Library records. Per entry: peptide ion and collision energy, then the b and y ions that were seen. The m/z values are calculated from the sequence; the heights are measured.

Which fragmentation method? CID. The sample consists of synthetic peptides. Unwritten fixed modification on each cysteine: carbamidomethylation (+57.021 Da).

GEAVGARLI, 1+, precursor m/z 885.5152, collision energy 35
<pre>
258.108 <1> b3
357.177 <1> b4
401.287 <1> y3
414.198 <1> b5
472.324 <1> y4
485.235 <3> b6
529.346 <2> y5
628.414 <3> y6
641.337 <30> b7
699.451 <100> y7
754.421 <10> b8
828.494 <1> y8
</pre>

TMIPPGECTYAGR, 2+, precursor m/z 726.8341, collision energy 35
<pre>
232.140 <1> y2
233.095 <2> b2
303.178 <1> y3
346.180 <3> b3
364.163 <1> y6(2+)
443.232 <1> b4
457.195 <1> y8(2+)
466.241 <1> y4
505.722 <1> y9(2+)
540.285 <1> b5
554.248 <100> y10(2+)
567.289 <1> y5
597.307 <1> b6
610.790 <11> y11(2+)
676.310 <1> y12(2+)
856.362 <1> y7
886.380 <1> b8
913.383 <1> y8
987.427 <1> b9
1010.436 <2> y9
1107.489 <14> y10
1150.491 <1> b10
1220.573 <1> y11
1221.528 <1> b11
1278.549 <1> b12
</pre>

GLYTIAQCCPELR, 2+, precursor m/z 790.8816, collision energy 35
<pre>
288.203 <5> y2
334.176 <2> b3
417.246 <12> y3
435.224 <6> b4
514.298 <41> y4
517.231 <4> y8(2+)
548.308 <14> b5
619.345 <12> b6
624.297 <15> y10(2+)
674.329 <37> y5
705.829 <15> y11(2+)
747.404 <17> b7
762.371 <37> y12(2+)
834.360 <43> y6
907.434 <17> b8
962.418 <46> y7
1033.455 <100> y8
1067.465 <23> b9
1146.539 <15> y9
1164.518 <1> b10
1247.587 <7> y10
1293.560 <6> b11
1406.644 <11> b12
1410.650 <1> y11
</pre>

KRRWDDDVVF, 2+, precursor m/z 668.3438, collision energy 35
<pre>
265.155 <2> y2
285.203 <1> b2
371.709 <36> b5(2+)
429.222 <62> b6(2+)
441.304 <3> b3
486.736 <100> b7(2+)
526.246 <1> y8(2+)
536.270 <16> b8(2+)
585.804 <37> b9(2+)
604.296 <7> y9(2+)
627.384 <2> b4
709.304 <1> y6
742.411 <7> b5
857.438 <4> b6
895.383 <1> y7
972.465 <1> b7
1051.484 <2> y8
1071.533 <1> b8
1170.601 <1> b9
</pre>

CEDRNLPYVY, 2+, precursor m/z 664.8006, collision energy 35
<pre>
281.150 <4> y2
290.081 <1> b2
338.129 <1> b5(2+)
405.107 <2> b3
443.198 <2> b7(2+)
444.213 <2> y3
462.751 <4> y7(2+)
520.264 <1> y8(2+)
524.729 <17> b8(2+)
541.266 <25> y4
561.209 <9> b4
574.264 <100> b9(2+)
584.785 <1> y9(2+)
654.350 <1> y5
675.252 <1> b5
768.393 <1> y6
788.336 <30> b6
885.388 <1> b7
924.494 <2> y7
1039.521 <1> y8
1048.452 <9> b8
1147.520 <4> b9
1168.563 <1> y9
</pre>

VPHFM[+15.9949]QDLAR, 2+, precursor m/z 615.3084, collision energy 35
<pre>
175.119 <1> y1
197.128 <1> b2
246.156 <1> y2
314.649 <1> b5(2+)
334.187 <1> b3
359.240 <5> y3
375.184 <1> y6(2+)
378.679 <1> b6(2+)
436.192 <1> b7(2+)
448.718 <1> y7(2+)
474.267 <1> y4
481.256 <1> b4
517.248 <100> y8(2+)
565.774 <18> y9(2+)
602.326 <1> y5
628.291 <1> b5
749.361 <6> y6
756.350 <1> b6
871.377 <2> b7
896.429 <6> y7
984.461 <1> b8
1033.488 <3> y8
1055.498 <1> b9
1130.541 <1> y9
</pre>

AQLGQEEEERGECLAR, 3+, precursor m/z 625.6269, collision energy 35
<pre>
200.103 <6> b2
246.156 <1> y2
260.139 <1> y4(2+)
313.187 <3> b3
353.171 <1> y6(2+)
359.240 <1> y3
370.208 <1> b4
431.222 <1> y7(2+)
495.743 <2> y8(2+)
498.267 <1> b5
519.271 <1> y4
560.264 <2> y9(2+)
585.773 <1> b10(2+)
614.284 <20> b11(2+)
624.786 <1> y10(2+)
648.313 <1> y5
678.805 <1> b12(2+)
689.307 <6> y11(2+)
705.335 <1> y6
753.336 <4> y12(2+)
756.352 <1> b7
758.820 <1> b13(2+)
781.847 <55> y13(2+)
815.362 <1> b14(2+)
838.389 <100> y14(2+)
850.881 <1> b15(2+)
861.436 <1> y7
885.395 <1> b8
902.418 <1> y15(2+)
990.479 <1> y8
1014.437 <1> b9
1119.521 <1> y9
</pre>

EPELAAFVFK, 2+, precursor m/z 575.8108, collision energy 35
<pre>
227.103 <1> b2
294.181 <17> y2
341.700 <1> y6(2+)
356.145 <1> b3
393.250 <19> y3
462.763 <8> y8(2+)
469.229 <1> b4
511.289 <1> y9(2+)
540.266 <49> b5
540.318 <49> y4
611.304 <100> b6
611.355 <100> y5
682.392 <58> y6
758.372 <1> b7
795.476 <9> y7
857.440 <1> b8
924.519 <5> y8
1004.509 <1> b9
1021.572 <1> y9
</pre>

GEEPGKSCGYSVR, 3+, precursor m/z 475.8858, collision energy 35
<pre>
175.119 <1> y1
181.113 <1> y3(2+)
187.071 <13> b2
262.645 <1> y4(2+)
274.187 <1> y2
291.156 <1> y5(2+)
299.645 <1> b6(2+)
316.114 <10> b3
343.161 <1> b7(2+)
361.219 <2> y3
371.171 <2> y6(2+)
413.167 <1> b4
414.687 <6> y7(2+)
423.177 <1> b8(2+)
451.687 <1> b9(2+)
470.188 <12> b5
507.245 <2> y9(2+)
524.283 <1> y4
533.219 <1> b10(2+)
555.772 <100> y10(2+)
576.735 <1> b11(2+)
581.304 <2> y5
598.283 <1> b6
620.293 <32> y11(2+)
626.269 <1> b12(2+)
684.814 <1> y12(2+)
685.315 <1> b7
741.335 <1> y6
828.367 <1> y7
845.346 <1> b8
902.367 <1> b9
</pre>

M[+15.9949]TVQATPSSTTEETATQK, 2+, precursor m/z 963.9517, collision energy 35
<pre>
275.171 <1> y2
348.159 <3> b3
376.219 <2> y3
447.256 <1> y4
476.217 <3> b4
504.746 <1> y9(2+)
547.254 <4> b5
548.262 <4> y10(2+)
548.304 <4> y5
640.304 <1> y12(2+)
648.302 <10> b6
677.346 <4> y6
690.828 <1> y13(2+)
726.347 <1> y14(2+)
745.355 <1> b7
790.376 <2> y15(2+)
806.389 <2> y7
832.387 <1> b8
839.910 <5> y16(2+)
890.434 <1> y17(2+)
907.437 <2> y8
919.419 <2> b9
1008.484 <3> y9
1020.467 <1> b10
1095.516 <3> y10
1121.514 <1> b11
1182.548 <2> y11
1250.557 <2> b12
1279.601 <100> y12
1379.599 <2> b13
1380.649 <26> y13
1451.686 <12> y14
1480.647 <1> b14
1551.684 <2> b15
1579.745 <9> y15
1652.732 <1> b16
1678.813 <1> y16
1779.861 <1> y17
1780.791 <1> b17
</pre>

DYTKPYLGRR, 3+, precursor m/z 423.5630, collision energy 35
<pre>
166.114 <1> y2(2+)
175.119 <2> y1
251.166 <24> y4(2+)
254.624 <1> b4(2+)
279.098 <3> b2
303.150 <1> b5(2+)
331.220 <6> y2
332.698 <1> y5(2+)
388.242 <4> y3
441.224 <1> b7(2+)
445.272 <15> y7(2+)
469.735 <1> b8(2+)
495.796 <100> y8(2+)
501.326 <4> y4
508.240 <1> b4
547.785 <1> b9(2+)
577.327 <1> y9(2+)
605.293 <1> b5
664.389 <1> y5
761.442 <1> y6
768.356 <1> b6
881.440 <1> b7
938.462 <1> b8
990.584 <1> y8
</pre>

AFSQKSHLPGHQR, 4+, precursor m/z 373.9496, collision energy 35
<pre>
147.417 <1> y3(3+)
152.092 <1> y2(2+)
166.424 <1> y4(3+)
175.119 <2> y1
219.113 <35> b2
220.622 <10> y3(2+)
236.470 <1> y6(3+)
249.133 <1> y4(2+)
262.801 <1> b7(3+)
281.653 <1> b5(2+)
282.156 <4> y7(3+)
297.659 <100> y5(2+)
300.496 <1> b8(3+)
303.178 <13> y2
306.145 <4> b3
311.167 <14> y8(3+)
325.169 <1> b6(2+)
332.847 <5> b9(3+)
351.854 <12> b10(3+)
354.201 <22> y6(2+)
393.698 <5> b7(2+)
396.551 <10> y10(3+)
397.540 <9> b11(3+)
422.730 <6> y7(2+)
434.203 <1> b4
440.227 <4> b12(3+)
440.236 <4> y3
450.240 <2> b8(2+)
466.246 <18> y8(2+)
474.585 <86> y12(3+)
497.258 <4> y4
498.767 <3> b9(2+)
527.277 <3> b10(2+)
530.294 <12> y9(2+)
562.298 <1> b5
594.311 <47> y5
594.323 <47> y10(2+)
637.839 <1> y11(2+)
649.330 <1> b6
659.836 <1> b12(2+)
707.395 <1> y6
711.373 <1> y12(2+)
786.389 <1> b7
844.454 <1> y7
</pre>

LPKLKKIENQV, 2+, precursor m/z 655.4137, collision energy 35
<pre>
211.144 <3> b2
246.145 <3> y2
339.239 <14> b3
360.188 <6> y3
411.302 <2> b7(2+)
429.756 <1> y7(2+)
452.323 <27> b4
486.298 <1> y8(2+)
489.230 <4> y4
532.845 <15> b9(2+)
550.345 <100> y9(2+)
580.418 <15> b5
596.874 <83> b10(2+)
598.872 <65> y10(2+)
602.314 <6> y5
708.513 <7> b6
730.409 <24> y6
821.597 <16> b7
858.504 <27> y7
950.640 <20> b8
971.588 <28> y8
1064.683 <10> b9
1099.683 <10> y9
1196.736 <2> y10
</pre>